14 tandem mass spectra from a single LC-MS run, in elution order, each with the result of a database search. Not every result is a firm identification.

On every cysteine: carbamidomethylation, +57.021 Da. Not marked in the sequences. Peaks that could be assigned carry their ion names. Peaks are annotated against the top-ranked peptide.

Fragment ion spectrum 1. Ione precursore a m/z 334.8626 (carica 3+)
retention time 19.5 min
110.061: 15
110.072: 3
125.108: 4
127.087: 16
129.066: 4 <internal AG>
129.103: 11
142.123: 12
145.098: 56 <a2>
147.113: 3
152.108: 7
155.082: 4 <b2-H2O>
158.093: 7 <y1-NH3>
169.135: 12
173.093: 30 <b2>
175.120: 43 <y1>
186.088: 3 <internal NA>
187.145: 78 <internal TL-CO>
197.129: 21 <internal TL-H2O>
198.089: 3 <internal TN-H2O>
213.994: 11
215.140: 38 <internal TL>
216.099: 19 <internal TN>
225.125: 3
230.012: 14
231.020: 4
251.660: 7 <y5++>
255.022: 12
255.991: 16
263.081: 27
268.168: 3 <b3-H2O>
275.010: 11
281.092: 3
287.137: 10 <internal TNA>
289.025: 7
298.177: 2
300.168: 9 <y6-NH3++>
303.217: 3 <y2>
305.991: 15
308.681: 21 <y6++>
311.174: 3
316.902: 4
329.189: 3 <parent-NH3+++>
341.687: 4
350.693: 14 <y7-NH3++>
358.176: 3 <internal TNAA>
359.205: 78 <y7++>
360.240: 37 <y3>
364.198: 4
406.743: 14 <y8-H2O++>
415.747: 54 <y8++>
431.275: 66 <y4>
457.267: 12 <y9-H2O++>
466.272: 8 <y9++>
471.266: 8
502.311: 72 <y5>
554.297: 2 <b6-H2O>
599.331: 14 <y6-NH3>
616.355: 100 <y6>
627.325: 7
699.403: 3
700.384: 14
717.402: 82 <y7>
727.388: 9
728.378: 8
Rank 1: ATLTNAAGKR
Posterior probability: 99%
Formula: C41H75N15O14
Calculated mass: 1001.5618 Da
Precursor mass error: +4.2 ppm
Order taken from the database: none

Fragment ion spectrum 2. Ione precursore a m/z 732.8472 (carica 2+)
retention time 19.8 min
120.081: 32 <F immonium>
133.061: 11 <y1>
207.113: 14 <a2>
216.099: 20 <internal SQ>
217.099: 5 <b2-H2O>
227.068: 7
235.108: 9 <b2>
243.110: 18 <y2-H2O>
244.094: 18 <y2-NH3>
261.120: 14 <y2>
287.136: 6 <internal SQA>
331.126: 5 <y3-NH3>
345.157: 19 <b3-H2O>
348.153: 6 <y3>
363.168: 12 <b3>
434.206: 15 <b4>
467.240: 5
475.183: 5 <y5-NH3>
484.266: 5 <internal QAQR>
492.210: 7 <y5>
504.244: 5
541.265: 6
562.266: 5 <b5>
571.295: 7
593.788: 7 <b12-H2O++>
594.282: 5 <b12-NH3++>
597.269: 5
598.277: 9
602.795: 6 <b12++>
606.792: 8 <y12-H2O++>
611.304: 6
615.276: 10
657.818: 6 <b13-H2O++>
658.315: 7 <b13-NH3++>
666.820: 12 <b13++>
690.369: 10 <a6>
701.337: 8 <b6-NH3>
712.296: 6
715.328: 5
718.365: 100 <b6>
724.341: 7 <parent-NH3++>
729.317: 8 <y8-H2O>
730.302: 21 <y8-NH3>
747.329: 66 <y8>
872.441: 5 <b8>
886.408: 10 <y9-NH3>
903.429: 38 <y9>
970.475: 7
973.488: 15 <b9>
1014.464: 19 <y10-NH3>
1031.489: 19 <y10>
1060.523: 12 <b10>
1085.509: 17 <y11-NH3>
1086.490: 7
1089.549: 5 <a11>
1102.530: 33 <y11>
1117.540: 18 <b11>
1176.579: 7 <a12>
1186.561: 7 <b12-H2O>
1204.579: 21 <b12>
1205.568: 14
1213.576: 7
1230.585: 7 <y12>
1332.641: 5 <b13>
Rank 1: FSQAQRPGTSGSQN
Posterior probability: 99%
Formula: C59H93N21O23
Calculated mass: 1463.6753 Da
Precursor mass error: +3.1 ppm
Order taken from the database: F1-S2, P7-G8

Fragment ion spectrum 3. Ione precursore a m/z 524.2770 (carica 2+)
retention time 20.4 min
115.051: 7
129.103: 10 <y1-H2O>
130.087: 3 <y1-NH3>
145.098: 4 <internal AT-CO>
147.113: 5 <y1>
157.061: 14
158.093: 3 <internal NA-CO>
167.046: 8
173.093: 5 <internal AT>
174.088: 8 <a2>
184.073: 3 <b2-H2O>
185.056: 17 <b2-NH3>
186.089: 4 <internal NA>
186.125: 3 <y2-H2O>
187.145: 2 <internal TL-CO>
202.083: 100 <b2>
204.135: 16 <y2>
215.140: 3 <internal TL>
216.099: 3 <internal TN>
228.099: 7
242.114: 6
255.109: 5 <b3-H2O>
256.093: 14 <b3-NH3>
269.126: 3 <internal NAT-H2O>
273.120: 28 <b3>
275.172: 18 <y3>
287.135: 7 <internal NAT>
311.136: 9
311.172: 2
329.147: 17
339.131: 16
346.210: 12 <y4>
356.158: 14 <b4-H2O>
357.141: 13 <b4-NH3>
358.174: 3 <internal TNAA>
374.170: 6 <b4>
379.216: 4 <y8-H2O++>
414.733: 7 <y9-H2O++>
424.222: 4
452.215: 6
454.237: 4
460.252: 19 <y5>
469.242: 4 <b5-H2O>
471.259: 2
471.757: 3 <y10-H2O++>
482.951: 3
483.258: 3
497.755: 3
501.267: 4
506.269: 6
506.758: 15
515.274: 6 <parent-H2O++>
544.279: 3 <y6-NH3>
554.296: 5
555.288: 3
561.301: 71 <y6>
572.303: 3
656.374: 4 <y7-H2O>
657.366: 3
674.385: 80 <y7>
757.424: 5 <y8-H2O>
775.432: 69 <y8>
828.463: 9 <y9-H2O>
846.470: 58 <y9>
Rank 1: SNATLTNAAGK
Posterior probability: 99%
Formula: C42H74N14O17
Calculated mass: 1046.5356 Da
Precursor mass error: +3.6 ppm
Order taken from the database: S1-N2

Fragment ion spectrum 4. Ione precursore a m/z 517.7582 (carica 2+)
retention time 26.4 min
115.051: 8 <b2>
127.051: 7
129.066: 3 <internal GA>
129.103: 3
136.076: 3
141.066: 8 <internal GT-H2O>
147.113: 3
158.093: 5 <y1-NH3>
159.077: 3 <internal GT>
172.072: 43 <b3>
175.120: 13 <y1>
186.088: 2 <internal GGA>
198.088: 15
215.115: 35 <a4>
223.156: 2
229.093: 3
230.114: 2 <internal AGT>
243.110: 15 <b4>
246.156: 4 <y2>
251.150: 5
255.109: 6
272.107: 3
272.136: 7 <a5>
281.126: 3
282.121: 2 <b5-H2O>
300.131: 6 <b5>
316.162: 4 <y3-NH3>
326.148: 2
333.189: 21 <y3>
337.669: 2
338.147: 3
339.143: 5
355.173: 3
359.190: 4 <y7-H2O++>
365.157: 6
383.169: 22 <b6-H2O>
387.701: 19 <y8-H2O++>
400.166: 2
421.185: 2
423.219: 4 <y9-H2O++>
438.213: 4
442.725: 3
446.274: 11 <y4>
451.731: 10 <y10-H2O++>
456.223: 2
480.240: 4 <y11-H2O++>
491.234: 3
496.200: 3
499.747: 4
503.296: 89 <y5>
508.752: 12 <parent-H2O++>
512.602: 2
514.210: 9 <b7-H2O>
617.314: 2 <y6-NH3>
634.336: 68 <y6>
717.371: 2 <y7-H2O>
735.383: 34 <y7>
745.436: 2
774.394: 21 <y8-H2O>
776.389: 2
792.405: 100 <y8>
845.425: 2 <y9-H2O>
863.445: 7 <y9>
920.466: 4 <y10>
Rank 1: GGGAGTMGLSAR
Posterior probability: 99%
Formula: C40H71N15O15S
Calculated mass: 1033.4975 Da
Precursor mass error: +4.2 ppm
Order taken from the database: none

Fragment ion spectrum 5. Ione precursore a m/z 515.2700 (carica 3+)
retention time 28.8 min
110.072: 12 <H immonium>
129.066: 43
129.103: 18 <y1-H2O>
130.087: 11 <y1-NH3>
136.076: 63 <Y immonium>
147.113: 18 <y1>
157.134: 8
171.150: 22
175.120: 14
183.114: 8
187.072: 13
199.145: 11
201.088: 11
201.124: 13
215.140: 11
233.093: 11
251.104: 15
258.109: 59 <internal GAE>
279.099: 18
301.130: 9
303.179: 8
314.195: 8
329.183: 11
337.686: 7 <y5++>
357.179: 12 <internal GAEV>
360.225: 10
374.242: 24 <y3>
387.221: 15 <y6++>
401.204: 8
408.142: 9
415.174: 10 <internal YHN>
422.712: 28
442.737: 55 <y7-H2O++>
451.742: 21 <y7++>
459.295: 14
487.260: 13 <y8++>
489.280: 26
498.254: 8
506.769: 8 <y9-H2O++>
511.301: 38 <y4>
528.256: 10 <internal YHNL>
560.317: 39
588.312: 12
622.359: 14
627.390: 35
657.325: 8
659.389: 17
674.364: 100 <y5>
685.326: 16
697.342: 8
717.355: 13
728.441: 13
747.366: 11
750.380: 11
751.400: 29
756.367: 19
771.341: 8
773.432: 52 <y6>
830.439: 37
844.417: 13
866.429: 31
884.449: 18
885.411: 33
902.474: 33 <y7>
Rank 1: (+42.01)-AMRIGAEVYHNLK
Posterior probability: 90%
Formula: C68H110N20O19S
Calculated mass: 1542.7977 Da
Precursor mass error: -6.2 ppm
Order taken from the database: A1-G5, N11-L12

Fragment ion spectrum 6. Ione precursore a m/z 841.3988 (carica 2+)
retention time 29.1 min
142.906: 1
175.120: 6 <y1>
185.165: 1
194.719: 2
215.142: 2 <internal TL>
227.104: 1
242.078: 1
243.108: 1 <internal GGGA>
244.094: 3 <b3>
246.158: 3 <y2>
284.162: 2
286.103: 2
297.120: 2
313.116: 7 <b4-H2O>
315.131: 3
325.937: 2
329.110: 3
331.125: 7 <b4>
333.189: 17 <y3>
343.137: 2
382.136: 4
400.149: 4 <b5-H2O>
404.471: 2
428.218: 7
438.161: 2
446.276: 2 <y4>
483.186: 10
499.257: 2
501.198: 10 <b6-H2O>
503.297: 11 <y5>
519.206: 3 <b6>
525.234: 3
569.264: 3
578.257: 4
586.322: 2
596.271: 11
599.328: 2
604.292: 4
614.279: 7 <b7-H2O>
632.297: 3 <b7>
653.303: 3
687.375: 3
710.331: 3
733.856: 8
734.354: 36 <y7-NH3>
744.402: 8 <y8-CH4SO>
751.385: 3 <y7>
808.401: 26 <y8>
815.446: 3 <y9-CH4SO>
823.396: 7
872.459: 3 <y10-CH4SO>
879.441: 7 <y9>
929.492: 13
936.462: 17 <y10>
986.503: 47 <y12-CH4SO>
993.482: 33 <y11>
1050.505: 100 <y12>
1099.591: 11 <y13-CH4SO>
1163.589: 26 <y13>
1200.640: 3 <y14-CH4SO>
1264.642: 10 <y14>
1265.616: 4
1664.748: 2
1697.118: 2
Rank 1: ADGSSTLGGGAGTM(+15.99)GLSAR
Posterior probability: 99%
Formula: C65H112N22O28S
Calculated mass: 1680.7737 Da
Precursor mass error: +5.5 ppm
Order taken from the database: A1-G3, T13-M14

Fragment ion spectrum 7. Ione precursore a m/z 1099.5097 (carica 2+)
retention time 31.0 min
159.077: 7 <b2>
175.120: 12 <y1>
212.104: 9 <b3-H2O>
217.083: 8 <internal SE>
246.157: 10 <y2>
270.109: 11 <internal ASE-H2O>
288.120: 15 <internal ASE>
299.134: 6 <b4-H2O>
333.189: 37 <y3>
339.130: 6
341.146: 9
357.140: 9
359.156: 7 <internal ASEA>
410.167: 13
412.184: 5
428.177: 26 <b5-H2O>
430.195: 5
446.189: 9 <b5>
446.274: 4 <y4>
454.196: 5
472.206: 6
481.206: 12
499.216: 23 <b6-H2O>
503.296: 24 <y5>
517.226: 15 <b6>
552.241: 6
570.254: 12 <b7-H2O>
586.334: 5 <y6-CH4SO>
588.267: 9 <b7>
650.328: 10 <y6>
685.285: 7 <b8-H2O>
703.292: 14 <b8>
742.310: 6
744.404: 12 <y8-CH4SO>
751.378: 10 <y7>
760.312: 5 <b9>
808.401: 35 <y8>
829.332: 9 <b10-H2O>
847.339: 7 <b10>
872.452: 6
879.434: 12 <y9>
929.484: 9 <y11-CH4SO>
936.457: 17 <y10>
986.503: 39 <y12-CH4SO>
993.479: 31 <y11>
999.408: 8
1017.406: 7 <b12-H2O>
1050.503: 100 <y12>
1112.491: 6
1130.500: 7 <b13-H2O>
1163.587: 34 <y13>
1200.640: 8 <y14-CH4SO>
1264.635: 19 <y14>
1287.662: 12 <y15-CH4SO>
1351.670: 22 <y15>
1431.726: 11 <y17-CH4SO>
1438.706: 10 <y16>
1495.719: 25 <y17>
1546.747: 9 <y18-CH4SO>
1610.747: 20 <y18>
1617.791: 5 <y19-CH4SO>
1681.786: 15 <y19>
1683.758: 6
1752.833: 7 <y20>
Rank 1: ASASEAADGSSTLGGGAGTM(+15.99)GLSAR
Posterior probability: 99%
Formula: C85H144N28O38S
Calculated mass: 2196.9917 Da
Precursor mass error: +6.0 ppm
Order taken from the database: A1-S2, A3-E5

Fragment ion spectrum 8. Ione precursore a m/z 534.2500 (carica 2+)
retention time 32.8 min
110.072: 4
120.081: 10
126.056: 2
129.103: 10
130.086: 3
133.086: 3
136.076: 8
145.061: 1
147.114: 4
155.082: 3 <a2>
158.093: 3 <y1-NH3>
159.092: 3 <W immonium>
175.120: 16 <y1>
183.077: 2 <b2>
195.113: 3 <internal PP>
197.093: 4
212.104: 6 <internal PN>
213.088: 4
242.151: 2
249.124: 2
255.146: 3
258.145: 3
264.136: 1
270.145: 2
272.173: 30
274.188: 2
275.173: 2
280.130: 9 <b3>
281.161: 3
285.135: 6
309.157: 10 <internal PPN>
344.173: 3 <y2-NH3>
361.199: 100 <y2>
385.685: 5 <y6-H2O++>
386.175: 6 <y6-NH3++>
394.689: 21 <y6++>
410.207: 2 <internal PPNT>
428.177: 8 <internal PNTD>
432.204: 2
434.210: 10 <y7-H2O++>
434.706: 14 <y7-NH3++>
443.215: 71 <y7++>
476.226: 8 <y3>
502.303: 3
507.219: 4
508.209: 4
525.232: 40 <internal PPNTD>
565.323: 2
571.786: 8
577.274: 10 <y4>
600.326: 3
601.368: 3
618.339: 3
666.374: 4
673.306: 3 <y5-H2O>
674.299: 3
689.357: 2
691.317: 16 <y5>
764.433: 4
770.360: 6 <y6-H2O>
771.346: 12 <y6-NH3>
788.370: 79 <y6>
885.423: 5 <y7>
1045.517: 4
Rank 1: (-17.03)-QAPPNTDWR
Posterior probability: 99%
Formula: C47H66N14O15
Calculated mass: 1066.4832 Da
Precursor mass error: +2.1 ppm
Order taken from the database: Q1-A2

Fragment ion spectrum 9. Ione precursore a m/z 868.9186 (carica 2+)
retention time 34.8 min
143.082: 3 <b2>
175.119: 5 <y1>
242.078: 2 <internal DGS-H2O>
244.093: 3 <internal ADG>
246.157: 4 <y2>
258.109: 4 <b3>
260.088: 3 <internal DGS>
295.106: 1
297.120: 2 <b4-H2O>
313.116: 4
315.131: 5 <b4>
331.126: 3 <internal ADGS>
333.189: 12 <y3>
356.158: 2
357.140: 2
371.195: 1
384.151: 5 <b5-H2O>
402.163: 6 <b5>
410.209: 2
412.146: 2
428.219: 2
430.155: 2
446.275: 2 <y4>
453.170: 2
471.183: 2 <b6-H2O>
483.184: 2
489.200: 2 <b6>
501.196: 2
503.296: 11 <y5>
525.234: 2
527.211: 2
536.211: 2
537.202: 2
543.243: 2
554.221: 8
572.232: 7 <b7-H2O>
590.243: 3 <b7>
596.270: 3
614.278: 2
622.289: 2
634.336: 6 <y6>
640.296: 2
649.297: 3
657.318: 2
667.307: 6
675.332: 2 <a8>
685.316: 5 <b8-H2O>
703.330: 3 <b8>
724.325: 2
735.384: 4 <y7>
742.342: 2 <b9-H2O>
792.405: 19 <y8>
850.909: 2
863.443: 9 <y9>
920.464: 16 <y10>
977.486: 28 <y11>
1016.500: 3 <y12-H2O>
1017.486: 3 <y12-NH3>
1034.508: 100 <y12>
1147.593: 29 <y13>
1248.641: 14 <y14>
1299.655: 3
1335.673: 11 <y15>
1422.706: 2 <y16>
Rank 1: AADGSSTLGGGAGTMGLSAR
Posterior probability: 99%
Formula: C68H117N23O28S
Calculated mass: 1735.8159 Da
Precursor mass error: +3.9 ppm
Order taken from the database: none

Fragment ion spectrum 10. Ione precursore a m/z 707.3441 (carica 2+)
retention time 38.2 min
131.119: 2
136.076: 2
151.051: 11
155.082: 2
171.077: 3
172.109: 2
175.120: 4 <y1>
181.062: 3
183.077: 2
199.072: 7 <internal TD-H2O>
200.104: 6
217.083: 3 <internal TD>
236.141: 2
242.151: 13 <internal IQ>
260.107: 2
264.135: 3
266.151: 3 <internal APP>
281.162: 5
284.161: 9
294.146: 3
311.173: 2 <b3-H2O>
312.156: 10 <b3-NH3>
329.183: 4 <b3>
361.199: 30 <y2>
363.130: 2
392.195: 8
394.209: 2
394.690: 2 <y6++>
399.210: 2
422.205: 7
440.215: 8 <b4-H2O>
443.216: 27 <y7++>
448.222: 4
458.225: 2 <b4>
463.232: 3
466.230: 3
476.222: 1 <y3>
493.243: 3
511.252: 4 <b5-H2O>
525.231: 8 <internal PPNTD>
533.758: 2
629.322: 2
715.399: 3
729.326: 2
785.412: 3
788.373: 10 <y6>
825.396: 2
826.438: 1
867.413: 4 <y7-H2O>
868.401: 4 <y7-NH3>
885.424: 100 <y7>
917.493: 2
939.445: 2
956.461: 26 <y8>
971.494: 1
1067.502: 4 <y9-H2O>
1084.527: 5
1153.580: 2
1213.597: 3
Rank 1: SIQQ(+0.98)APPNTDWR
Posterior probability: 75%
Lower-ranked matches: SIQ(+0.98)QAPPNTDWR [20%]

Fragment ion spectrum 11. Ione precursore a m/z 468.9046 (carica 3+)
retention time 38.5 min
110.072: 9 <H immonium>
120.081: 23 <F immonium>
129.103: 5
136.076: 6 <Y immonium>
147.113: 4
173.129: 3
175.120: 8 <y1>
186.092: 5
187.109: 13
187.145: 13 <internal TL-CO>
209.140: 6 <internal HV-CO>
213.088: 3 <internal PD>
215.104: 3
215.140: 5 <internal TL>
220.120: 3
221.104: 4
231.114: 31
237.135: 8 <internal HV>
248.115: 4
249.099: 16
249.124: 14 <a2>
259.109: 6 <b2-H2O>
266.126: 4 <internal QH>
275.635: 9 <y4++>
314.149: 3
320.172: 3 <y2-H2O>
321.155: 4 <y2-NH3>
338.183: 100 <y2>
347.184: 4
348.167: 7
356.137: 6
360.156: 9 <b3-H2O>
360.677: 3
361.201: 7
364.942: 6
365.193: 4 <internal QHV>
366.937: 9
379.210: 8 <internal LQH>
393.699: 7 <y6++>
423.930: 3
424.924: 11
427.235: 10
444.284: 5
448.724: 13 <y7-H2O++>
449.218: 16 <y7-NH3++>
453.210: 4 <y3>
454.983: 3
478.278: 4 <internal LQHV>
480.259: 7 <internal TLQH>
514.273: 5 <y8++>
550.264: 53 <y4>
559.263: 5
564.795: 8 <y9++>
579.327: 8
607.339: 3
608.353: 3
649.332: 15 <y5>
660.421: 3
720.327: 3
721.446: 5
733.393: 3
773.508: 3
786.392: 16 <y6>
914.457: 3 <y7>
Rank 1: Q(+0.98)FTLQHVPDYR
Posterior probability: 98%
Formula: C64H93N17O19
Calculated mass: 1403.6834 Da
Precursor mass error: +6.1 ppm
Order taken from the database: Q1-F2

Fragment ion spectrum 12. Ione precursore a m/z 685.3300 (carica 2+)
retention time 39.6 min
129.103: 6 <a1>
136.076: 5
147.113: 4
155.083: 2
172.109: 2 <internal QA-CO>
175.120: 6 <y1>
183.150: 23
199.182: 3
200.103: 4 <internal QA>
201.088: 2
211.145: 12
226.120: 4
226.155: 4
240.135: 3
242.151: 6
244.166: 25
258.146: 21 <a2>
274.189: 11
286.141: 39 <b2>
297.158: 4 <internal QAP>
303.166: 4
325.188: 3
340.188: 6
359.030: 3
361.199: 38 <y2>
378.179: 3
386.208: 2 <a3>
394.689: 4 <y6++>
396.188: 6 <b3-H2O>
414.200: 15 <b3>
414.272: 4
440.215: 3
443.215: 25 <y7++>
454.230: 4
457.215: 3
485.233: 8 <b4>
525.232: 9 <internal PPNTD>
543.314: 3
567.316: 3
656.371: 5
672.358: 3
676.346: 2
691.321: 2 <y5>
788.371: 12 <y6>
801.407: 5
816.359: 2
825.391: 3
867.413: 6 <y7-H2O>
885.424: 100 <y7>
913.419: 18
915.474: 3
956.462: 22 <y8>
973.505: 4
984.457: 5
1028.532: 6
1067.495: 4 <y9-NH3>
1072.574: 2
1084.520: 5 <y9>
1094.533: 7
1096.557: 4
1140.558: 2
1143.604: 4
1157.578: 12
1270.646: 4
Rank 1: (+43.01)-IEQAPPNTDWR
Posterior probability: 50%
Lower-ranked matches: (+43.01)-LEQAPPNTDWR [50%]

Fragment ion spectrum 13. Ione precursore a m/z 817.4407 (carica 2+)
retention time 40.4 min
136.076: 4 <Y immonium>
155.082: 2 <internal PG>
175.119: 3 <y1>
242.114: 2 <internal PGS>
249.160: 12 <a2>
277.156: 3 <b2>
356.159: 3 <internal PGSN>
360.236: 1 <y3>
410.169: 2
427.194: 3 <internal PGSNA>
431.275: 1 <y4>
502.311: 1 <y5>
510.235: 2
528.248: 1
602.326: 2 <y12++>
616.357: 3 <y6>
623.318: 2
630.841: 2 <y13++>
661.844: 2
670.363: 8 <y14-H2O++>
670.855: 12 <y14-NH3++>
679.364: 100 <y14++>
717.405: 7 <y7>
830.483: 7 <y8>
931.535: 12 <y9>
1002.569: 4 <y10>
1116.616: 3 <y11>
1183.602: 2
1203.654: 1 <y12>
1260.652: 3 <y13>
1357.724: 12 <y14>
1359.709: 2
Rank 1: YIPGSNATLTNAAGKR
Posterior probability: 99%
Formula: C70H116N22O23
Calculated mass: 1632.8584 Da
Precursor mass error: +5.2 ppm
Order taken from the database: Y1-I2, G14-K15

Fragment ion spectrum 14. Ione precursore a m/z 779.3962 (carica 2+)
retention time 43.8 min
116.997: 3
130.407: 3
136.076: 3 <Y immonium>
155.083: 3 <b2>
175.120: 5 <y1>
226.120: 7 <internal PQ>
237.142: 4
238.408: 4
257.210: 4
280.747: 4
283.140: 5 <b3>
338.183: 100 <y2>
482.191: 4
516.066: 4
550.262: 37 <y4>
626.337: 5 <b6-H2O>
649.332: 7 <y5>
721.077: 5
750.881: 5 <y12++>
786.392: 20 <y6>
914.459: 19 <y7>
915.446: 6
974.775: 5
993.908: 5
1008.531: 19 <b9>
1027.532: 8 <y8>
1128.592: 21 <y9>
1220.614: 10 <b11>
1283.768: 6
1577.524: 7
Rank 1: GPQFTLQHVPDYR
Posterior probability: 99%
Formula: C71H104N20O20
Calculated mass: 1556.7736 Da
Precursor mass error: +2.7 ppm
Order taken from the database: P10-D11

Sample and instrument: The biological material was derived from Homo sapiens. These are HCD spectra.